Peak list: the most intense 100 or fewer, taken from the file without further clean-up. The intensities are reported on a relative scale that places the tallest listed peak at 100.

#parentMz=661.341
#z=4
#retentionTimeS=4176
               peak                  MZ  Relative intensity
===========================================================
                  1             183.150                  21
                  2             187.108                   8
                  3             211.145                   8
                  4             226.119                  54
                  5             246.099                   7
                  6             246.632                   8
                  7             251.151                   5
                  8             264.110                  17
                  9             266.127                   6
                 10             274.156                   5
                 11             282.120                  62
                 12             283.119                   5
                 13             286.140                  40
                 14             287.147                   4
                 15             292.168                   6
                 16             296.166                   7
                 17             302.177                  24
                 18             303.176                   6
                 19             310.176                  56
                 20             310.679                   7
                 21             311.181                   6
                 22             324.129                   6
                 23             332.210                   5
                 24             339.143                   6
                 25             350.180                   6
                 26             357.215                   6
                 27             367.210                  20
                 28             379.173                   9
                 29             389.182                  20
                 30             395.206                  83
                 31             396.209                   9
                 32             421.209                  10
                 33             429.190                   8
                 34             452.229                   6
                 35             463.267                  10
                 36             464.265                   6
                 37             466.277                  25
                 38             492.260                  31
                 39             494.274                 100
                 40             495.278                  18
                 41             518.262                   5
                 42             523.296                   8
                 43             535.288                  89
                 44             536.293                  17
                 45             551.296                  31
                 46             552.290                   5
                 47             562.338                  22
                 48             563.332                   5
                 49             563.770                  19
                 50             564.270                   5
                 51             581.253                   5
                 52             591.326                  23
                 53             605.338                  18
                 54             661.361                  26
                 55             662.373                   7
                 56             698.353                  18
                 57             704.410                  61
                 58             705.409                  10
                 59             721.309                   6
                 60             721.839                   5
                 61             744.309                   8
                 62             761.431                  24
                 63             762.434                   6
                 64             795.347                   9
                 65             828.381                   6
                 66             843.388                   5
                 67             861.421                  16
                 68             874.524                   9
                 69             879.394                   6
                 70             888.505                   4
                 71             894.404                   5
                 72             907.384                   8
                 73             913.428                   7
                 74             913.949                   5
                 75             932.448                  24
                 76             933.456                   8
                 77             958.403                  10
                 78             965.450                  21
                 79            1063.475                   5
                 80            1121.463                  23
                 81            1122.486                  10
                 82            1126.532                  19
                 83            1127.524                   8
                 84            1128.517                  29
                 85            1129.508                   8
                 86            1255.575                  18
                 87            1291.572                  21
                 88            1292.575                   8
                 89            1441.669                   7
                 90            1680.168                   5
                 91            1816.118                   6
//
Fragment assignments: y2 at 310.176, y4 at 535.288, y5 at 698.353, y6 at 861.421, y7 at 932.448, y8 at 1126.532, y8²⁺ at 563.770, y9 at 1255.575, y10 at 1441.669, y12²⁺ at 828.381, y14²⁺ at 913.428, b3 at 282.120, b4 at 395.206, b5 at 494.274, b6 at 591.326, b6²⁺ at 296.166, b7 at 704.410, b9 at 874.524, y2-H2O at 292.168, y3-NH3 at 421.209, y4-NH3 at 518.262, b3-H2O at 264.110, a4 at 367.210, a5 at 466.277, a6 at 563.332, internal PL-CO at 183.150, internal PL at 211.145, internal PQ at 226.119, internal HL at 251.151, internal H(+57.02)A at 266.127, internal GID at 286.140, internal EH(+57.02) at 324.129, internal YPQ at 389.182, internal H(+57.02)AY at 429.190, y2 iso1 at 311.181, b4 iso1 at 396.209, b5 iso1 at 495.278, y4 iso1 at 536.293, y8²⁺ iso1 at 564.270, b7 iso1 at 705.409, y7 iso1 at 933.456
Ranking:
1. GSHLVPLIGIDVWEH(+57.02)AYYPQYK (confidence 90%)
Mods: carbamidomethylation on H15
Theoretical neutral mass: 2641.3329 Da
Cleavages seen: 16 of 21
Residues whose order the peaks leave open: G1-H3, D11-V12, P19-Q20, Y21-K22

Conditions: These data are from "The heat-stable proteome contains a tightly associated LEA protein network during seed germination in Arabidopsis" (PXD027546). Taxon: Arabidopsis thaliana. Recorded for this sample: strain: Col-0; genotype: wild type; extract: heat-stable protein fraction. Protease for the digest: trypsin. Instrument: Q Exactive HF (fragmentation by HCD).